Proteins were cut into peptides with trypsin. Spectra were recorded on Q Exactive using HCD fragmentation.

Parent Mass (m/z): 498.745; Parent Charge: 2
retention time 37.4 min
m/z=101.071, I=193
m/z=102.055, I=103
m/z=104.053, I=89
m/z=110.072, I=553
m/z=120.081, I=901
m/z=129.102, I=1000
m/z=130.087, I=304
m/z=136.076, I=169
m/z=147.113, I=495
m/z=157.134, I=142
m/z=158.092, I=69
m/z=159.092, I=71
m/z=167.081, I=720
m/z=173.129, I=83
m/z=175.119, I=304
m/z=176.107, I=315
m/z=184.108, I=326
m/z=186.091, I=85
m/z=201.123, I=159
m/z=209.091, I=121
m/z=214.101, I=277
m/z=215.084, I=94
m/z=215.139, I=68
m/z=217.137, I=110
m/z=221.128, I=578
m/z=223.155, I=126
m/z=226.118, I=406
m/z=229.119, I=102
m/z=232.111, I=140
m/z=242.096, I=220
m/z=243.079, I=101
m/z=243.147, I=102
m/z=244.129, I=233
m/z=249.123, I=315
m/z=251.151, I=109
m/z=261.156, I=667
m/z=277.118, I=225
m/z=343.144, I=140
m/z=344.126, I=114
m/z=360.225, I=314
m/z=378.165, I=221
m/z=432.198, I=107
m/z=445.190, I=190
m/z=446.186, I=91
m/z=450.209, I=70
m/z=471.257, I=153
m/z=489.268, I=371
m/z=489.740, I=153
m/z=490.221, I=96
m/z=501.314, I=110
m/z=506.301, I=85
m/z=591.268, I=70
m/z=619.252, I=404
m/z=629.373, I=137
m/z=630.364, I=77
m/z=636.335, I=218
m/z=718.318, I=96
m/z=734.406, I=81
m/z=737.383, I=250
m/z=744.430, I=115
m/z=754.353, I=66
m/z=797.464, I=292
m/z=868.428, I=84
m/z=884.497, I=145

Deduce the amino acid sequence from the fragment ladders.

Precursor: m/z 498.745; charge: 2+; neutral mass: 995.475 Da.

Here is the y series, read from the C-terminus and starting from water plus a proton (19.018):
y1 147.113: +128.095 = K
y2 261.156: +114.043 = N
y3 360.225: +99.069 = V
y4 489.268: +129.043 = E
y5 636.335: +147.067 = F
y6 737.383: +101.048 = T
y7 868.428: +131.045 = M
End of the y ladder to MH+: 128.05 = Q

Assigned peptide QMTFEVNK, theoretical mass 995.475 Da.

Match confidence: almost certain
Matched peaks: 147.11 (y1), 261.16 (y2), 360.23 (y3), 489.27 (y4), 636.34 (y5), 737.38 (y6), 868.43 (y7), 129.10 (y1-H2O), 130.09 (y1-NH3), 243.15 (y2-H2O), 244.13 (y2-NH3), 471.26 (y4-H2O), 242.10 (b2-H2O), 243.08 (b2-NH3), 343.14 (b3-H2O), 344.13 (b3-NH3), 619.25 (b5-H2O), 718.32 (b6-H2O), 101.07 (a1), 232.11 (a2), 489.74 (prec-H2O²⁺), 201.12 (EV-CO internal), 221.13 (TF-CO internal), 229.12 (EV internal), 249.12 (TF internal), 277.12 (FE internal), 378.17 (TFE internal), 102.06 (imm E), 104.05 (imm M), 120.08 (imm F)